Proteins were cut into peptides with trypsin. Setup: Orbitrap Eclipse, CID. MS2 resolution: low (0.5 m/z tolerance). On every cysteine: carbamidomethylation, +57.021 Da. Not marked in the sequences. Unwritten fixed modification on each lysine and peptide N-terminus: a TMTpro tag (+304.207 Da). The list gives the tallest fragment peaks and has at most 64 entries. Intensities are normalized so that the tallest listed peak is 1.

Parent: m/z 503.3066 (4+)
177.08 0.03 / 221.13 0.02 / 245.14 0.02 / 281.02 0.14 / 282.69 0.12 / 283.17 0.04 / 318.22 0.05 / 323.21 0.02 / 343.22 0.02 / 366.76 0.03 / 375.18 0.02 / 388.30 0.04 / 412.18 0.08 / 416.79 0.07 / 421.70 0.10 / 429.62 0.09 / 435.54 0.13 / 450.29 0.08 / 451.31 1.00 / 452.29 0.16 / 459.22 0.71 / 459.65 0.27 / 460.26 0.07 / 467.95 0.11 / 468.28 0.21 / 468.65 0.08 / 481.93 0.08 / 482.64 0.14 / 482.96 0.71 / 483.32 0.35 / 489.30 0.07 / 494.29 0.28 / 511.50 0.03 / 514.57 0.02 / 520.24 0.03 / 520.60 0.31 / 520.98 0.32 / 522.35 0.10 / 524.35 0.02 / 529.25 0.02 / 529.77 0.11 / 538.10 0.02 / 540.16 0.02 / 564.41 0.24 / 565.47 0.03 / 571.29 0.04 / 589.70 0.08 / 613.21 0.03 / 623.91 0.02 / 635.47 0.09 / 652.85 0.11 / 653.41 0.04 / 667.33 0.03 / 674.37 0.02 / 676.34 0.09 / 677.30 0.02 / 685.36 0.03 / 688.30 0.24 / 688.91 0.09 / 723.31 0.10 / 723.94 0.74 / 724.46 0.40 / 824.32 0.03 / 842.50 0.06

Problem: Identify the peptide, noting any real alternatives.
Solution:
#1 SKTDTYAAIK, 99%

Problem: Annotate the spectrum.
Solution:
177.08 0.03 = ? / 221.13 0.02 = ? / 245.14 0.02 = ? / 281.02 0.14 = ? / 282.69 0.12 = y2^2 / 283.17 0.04 = ? / 318.22 0.05 = y3^2 / 323.21 0.02 = ? / 343.22 0.02 = ? / 366.76 0.03 = ? / 375.18 0.02 = ? / 388.30 0.04 = ? / 412.18 0.08 = ? / 416.79 0.07 = ? / 421.70 0.10 = ? / 429.62 0.09 = ? / 435.54 0.13 = y5^2 / 450.29 0.08 = ? / 451.31 1.00 = y1 / 452.29 0.16 = y1+i / 459.22 0.71 = ? / 459.65 0.27 = ? / 460.26 0.07 = ? / 467.95 0.11 = ? / 468.28 0.21 = ? / 468.65 0.08 = ? / 481.93 0.08 = ? / 482.64 0.14 = ? / 482.96 0.71 = ? / 483.32 0.35 = ? / 489.30 0.07 = ? / 494.29 0.28 = ? / 511.50 0.03 = ? / 514.57 0.02 = ? / 520.24 0.03 = ? / 520.60 0.31 = ? / 520.98 0.32 = b4^2 / 522.35 0.10 = ? / 524.35 0.02 = ? / 529.25 0.02 = ? / 529.77 0.11 = ? / 538.10 0.02 = ? / 540.16 0.02 = ? / 564.41 0.24 = y2 / 565.47 0.03 = y2+i / 571.29 0.04 = b5^2 / 589.70 0.08 = ? / 613.21 0.03 = ? / 623.91 0.02 = ? / 635.47 0.09 = y3 / 652.85 0.11 = b6^2 / 653.41 0.04 = ? / 667.33 0.03 = ? / 674.37 0.02 = ? / 676.34 0.09 = ? / 677.30 0.02 = ? / 685.36 0.03 = ? / 688.30 0.24 = b7^2 / 688.91 0.09 = ? / 723.31 0.10 = ? / 723.94 0.74 = b8^2 / 724.46 0.40 = ? / 824.32 0.03 = ? / 842.50 0.06 = ?

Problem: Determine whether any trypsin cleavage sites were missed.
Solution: The peptide has 1, after K2.

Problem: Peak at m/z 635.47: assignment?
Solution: The peak at m/z 635.47 is assigned to y3, which represents the last 3 residues (AIK), charge 1+.

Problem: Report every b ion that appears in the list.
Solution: b4, b5, b6, b7 and b8.